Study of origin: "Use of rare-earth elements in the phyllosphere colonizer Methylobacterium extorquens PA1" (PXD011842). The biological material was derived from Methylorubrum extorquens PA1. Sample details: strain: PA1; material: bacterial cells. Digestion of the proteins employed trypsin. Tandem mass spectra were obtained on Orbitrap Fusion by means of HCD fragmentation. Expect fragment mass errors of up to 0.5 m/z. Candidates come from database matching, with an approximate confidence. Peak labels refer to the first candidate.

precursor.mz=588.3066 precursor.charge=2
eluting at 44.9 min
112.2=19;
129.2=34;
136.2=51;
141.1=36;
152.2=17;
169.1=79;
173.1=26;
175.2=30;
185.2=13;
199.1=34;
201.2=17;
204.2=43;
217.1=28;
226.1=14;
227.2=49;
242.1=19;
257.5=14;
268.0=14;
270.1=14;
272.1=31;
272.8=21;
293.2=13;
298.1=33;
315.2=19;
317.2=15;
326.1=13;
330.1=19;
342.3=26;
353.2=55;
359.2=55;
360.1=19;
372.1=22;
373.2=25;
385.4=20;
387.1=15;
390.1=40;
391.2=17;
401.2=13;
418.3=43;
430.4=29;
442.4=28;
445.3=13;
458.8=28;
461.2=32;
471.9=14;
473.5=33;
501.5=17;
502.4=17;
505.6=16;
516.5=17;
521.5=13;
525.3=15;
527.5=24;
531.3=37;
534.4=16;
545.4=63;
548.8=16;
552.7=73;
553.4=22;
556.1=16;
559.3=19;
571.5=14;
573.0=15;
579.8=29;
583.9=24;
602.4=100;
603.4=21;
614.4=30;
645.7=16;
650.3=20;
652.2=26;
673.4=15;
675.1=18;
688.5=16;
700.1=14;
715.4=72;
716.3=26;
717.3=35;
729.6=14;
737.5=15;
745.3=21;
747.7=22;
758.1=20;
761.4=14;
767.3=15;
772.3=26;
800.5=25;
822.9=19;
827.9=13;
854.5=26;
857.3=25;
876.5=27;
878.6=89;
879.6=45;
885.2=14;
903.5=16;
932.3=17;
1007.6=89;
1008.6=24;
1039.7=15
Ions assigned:
y1	175.2
y3	418.3
y4	531.3
y5	602.4
y6	715.4
y7	878.6
y8	1007.6
b2	169.1
b3	298.1
b4	461.2
y3-NH3	401.2
b8-H2O	854.5
a2	141.1
a3	270.1
imm(Y)	136.2
y5 iso1	603.4
y6 iso1	716.3
y7 iso1	879.6
y8 iso1	1008.6
Top candidate: APEYLAINER (firm, 99%)
Mods: none
Chemical formula: C52H82N14O17
Calculated monoisotopic mass: 1174.5982 Da
Precursor mass error: +0.3 ppm
Precursor neutral mass: 1174.599 Da
Stretches of unproven order: A1-P2, N8-E9